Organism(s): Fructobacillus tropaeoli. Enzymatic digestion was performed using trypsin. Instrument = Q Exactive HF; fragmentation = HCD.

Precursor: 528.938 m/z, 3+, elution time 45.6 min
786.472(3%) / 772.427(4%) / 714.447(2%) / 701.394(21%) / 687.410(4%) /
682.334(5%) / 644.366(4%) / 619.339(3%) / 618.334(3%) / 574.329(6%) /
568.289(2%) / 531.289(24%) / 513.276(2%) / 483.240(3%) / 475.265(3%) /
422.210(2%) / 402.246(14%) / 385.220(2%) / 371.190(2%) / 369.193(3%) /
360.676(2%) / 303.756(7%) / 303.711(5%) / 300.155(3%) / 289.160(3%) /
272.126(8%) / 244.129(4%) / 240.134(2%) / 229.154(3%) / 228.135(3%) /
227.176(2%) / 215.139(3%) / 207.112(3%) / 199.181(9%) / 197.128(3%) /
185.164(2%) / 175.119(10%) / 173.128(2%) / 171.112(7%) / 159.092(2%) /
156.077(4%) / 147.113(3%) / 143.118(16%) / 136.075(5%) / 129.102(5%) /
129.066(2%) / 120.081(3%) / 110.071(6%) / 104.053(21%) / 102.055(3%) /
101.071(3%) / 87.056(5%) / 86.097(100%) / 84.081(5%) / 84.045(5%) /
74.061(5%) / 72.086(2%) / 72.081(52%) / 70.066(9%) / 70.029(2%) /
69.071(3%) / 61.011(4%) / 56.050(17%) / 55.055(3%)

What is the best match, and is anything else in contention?
LM(+15.99)HGLNMAGIELNR, 98%

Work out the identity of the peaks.
Imm-L/I (86.097), y4 (531.289), y6 (701.394), Imm-M (104.053), int(GL-CO) (143.118), y3 (402.246), y1 (175.119), int(GL) (171.112), Imm-H (110.071), b6 (682.334), Imm-E-H2O (84.045), Imm-N (87.056), y5 (644.366), y7 (772.427), y2 (289.160), Imm-E (102.055), int(AG-CO) (101.071), b2-CH4SO (197.128), int(LN) (228.135), int(GIE) (300.155), b6-CH4SO (618.334), b5 (568.289), y4-H2O (513.276), y3-NH3 (385.220), int(AGIE) (371.190), int(AG) (129.066)

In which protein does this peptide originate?
Large ribosomal subunit protein bL20 (rplT, A0A3F3H048), residues 78 to 91.

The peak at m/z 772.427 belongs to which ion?
The m/z 772.427 peak is y7, meaning the last 7 residues (AGIELNR), charge 1+.

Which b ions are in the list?
b5 and b6.

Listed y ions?
y1, y2, y3, y4, y5, y6 and y7.